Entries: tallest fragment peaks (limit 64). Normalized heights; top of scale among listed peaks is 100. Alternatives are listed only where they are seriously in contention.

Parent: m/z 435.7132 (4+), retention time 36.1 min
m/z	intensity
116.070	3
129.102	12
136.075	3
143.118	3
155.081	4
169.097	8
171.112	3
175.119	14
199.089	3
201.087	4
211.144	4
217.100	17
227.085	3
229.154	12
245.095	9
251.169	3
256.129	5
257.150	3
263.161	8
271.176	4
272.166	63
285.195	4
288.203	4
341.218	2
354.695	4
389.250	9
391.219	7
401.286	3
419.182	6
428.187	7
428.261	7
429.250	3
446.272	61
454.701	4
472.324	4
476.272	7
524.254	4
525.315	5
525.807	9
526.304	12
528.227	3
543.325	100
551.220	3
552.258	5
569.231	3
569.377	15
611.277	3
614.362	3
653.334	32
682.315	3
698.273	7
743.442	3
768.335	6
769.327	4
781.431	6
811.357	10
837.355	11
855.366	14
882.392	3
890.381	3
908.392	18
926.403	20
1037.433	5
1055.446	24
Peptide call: (ac)-AMIGHTDSAEAAPGTIR
Assignment confidence: probable
Molecular formula: C72H118N22O26S; Theoretical neutral mass: 1738.8308 Da; Mass error: -4.1 ppm; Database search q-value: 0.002; Protein match: Nucleoside diphosphate kinase, mitochondrial (NME4, O00746); Precursor neutral mass: 1738.824 Da
Ions assigned:
116.070	3	?
129.102	12	?
136.075	3	?
143.118	3	internal-IG-CO
155.081	4	internal-PG
169.097	8	internal-AP
171.112	3	internal-IG
175.119	14	y1+
199.089	3	?
201.087	4	internal-AE
211.144	4	?
217.100	17	a2+
227.085	3	b2-H2O+
229.154	12	?
245.095	9	b2+
251.169	3	?
256.129	5	internal-PGT
257.150	3	?
263.161	8	y5-H2O++
271.176	4	y2-NH3+
272.166	63	y5++
285.195	4	?
288.203	4	y2+
341.218	2	?
354.695	4	?
389.250	9	y3+
391.219	7	?
401.286	3	?
419.182	6	b8-H2O++
428.187	7	b8++
428.261	7	y4-H2O+
429.250	3	?
446.272	61	y4+
454.701	4	b9-H2O++
472.324	4	?
476.272	7	?
524.254	4	?
525.315	5	y5-H2O+
525.807	9	?
526.304	12	?
528.227	3	b10++
543.325	100	y5+
551.220	3	?
552.258	5	b5+
569.231	3	?
569.377	15	?
611.277	3	?
614.362	3	y6+
653.334	32	?
682.315	3	?
698.273	7	?
743.442	3	?
768.335	6	b7+
769.327	4	?
781.431	6	?
811.357	10	?
837.355	11	b8-H2O+
855.366	14	b8+
882.392	3	?
890.381	3	?
908.392	18	b9-H2O+
926.403	20	b9+
1037.433	5	b10-H2O+
1055.446	24	b10+

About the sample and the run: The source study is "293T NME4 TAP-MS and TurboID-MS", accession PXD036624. Source organism: Homo sapiens. Experimental condition: strain: HEK293T; material: cells; treatment: bait: NME4. The protease here was trypsin. The spectra come from Q Exactive HF, and fragmentation was by HCD.